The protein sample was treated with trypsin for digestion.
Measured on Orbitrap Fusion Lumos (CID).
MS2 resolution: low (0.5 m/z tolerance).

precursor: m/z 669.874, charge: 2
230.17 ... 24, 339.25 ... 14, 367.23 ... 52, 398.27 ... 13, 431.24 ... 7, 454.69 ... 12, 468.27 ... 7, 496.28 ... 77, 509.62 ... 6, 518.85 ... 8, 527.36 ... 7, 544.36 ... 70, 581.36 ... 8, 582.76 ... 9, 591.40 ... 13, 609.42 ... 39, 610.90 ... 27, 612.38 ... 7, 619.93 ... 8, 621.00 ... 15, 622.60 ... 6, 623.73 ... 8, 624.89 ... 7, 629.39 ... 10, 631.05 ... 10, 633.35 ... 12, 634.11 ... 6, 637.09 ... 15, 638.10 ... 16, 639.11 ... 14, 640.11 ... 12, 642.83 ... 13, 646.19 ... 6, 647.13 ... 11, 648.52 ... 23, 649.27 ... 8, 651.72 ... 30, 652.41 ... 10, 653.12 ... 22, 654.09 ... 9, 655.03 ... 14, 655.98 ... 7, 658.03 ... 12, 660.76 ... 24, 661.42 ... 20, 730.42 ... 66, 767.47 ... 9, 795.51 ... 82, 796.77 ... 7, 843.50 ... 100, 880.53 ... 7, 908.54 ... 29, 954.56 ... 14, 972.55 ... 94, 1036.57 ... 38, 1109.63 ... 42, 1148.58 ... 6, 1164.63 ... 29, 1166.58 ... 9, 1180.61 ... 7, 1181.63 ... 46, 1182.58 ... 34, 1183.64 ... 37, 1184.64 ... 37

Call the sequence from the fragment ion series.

The neutral mass calculated from the precursor m/z 669.874 and charge 2+ is 1337.733 Da.

Series: y; read from: C-terminus; start: water plus a proton (19.018):
y(n) 431.24: +412.22 = a gap (residues unknown)
y(n) 544.36: +113.12 = L/I
y(n) 730.42: +186.06 = a gap, perhaps W, or A + D, or E + G, or S + V
y(n) 843.50: +113.08 = L/I
y(n) 972.55: +129.05 = E
Delta (MH+ - last y): 366.19 = H with the terminal +229.16

b ladder (N-terminus first), start = proton (1.007):
b1 367.23: +366.22 = H with the terminal +229.16
b2 496.28: +129.05 = E
b3 609.42: +113.14 = L/I
b(n) 795.51: +186.09 = a gap, perhaps W, or A + D, or E + G, or S + V
b(n) 908.54: +113.03 = L/I
b(n) 1036.57: +128.03 = Q
b(n) 1164.63: +128.06 = Q
(MH+ - H2O) less the final b ion: 156.10 = R

These singly charged ions give only part of the sequence: [TMT6plex]-HEL[186.09 Da]LQQR. Each L may be isoleucine.

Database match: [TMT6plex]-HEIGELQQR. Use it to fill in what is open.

Gap 186.09 -> GE (186.064)
Total: 1337.725 Da calculated, 1337.733 Da from the precursor.

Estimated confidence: very high, 99%
Matched peaks: 339.25: a1, 367.23: b1, 398.27: b5 2+, 431.24: y3, 468.27: a2, 496.28: b2, 518.85: b7 2+, 527.36: y4-NH3, 544.36: y4, 581.36: a3, 591.40: b3-H2O, 609.42: b3, 660.76: precursor-H2O 2+, 730.42: y6, 767.47: a5, 795.51: b5, 843.50: y7, 880.53: a6, 908.54: b6, 954.56: y8-H2O, 972.55: y8, 1036.57: b7, 1164.63: b8